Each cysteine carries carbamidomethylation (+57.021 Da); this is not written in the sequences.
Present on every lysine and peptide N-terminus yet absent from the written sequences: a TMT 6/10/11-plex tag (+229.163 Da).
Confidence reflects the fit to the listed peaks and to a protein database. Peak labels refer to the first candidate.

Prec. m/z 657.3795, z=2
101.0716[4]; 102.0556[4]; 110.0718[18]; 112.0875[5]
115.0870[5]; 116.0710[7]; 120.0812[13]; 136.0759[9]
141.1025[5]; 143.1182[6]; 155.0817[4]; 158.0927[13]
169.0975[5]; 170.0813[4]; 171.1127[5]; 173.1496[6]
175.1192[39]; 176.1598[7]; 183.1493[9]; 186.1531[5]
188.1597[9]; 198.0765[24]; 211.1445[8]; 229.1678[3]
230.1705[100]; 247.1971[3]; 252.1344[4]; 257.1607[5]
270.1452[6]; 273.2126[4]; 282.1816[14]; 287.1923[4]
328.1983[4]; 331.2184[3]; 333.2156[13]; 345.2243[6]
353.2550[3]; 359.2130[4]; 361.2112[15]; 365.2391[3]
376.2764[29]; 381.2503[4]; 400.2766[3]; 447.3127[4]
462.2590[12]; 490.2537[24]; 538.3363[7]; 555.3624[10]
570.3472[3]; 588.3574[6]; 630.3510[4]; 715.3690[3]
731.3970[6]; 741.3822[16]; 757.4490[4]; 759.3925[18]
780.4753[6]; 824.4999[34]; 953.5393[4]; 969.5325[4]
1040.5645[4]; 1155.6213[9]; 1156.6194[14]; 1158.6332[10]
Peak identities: 175.1192: y1, 345.2243: y3, 555.3624: y5, 824.4999: y8, 953.5393: y9, 361.2112: b1, 490.2537: b2, 759.3925: b5, 969.5325: b7, 1040.5645: b8, 158.0927: y1-NH3, 257.1607: y2-NH3, 328.1983: y3-NH3, 538.3363: y5-NH3, 741.3822: b5-H2O, 333.2156: a1, 462.2590: a2, 731.3970: a5, 252.1344: int(PAT-H2O), 270.1452: int(PAT), 282.1816: int(PLA), 381.2503: int(PLAV), 102.0556: E immonium, 112.0875: R-NH3 immonium, 230.1705: tag ion
Plausible peptides: {"MEPATPLAVR": "near certain, 99%"}
Modifications: only the fixed ones
Theoretical neutral mass: 1312.7376 Da
Bonds covered: 6 of 9
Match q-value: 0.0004
Protein's organism: Mus musculus
Stretches of unproven order: P3-T5, P6-L7

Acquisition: The sample was obtained from Mus musculus. Recorded for this sample: material: skeletal muscle. The peptides come from proteins digested with trypsin. For these measurements the instrument was Q Exactive HF.